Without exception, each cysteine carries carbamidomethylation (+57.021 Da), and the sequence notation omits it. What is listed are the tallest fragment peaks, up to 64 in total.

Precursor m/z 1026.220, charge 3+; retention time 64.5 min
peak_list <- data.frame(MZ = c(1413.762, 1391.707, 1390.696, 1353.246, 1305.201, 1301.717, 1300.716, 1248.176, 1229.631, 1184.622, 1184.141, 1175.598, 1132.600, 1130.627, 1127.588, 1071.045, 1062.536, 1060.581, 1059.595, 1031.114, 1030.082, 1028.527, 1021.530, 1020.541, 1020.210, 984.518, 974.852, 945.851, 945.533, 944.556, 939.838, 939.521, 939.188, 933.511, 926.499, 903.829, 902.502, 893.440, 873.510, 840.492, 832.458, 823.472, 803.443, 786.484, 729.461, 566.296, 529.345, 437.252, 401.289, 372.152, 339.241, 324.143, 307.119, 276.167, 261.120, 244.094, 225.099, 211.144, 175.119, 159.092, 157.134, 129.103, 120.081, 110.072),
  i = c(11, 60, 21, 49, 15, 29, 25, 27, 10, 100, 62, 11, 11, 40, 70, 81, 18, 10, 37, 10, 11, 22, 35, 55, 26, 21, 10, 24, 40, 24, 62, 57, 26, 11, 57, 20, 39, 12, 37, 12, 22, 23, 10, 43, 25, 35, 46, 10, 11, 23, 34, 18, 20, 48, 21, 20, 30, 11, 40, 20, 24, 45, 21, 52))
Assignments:
m/z 110.072: imm(H)
m/z 175.119: y1
m/z 244.094: b3
m/z 339.241: int. PLK
m/z 372.152: b4
m/z 823.472: b8
m/z 832.458: y14++
m/z 926.499: y16++
m/z 1020.210: precursor-H2O+++
m/z 1020.541: precursor-NH3+++
m/z 1062.536: y19-NH3++
m/z 1071.045: y19++
m/z 1127.588: y20++
m/z 1248.176: y22++
m/z 1353.246: y24++
Likeliest peptide: AGDQPLKIISSDSTGQLHLLMVNETRPR (fairly high, 90%)
Modifications: none
Monoisotopic mass: 3075.6135 Da
Cleavages seen: 8 of 27
Species: Homo sapiens
Observed mass: 3075.638 Da

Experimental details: The analysed material came from Homo sapiens. Protein digestion was performed with trypsin. Precursor fragmentation: HCD.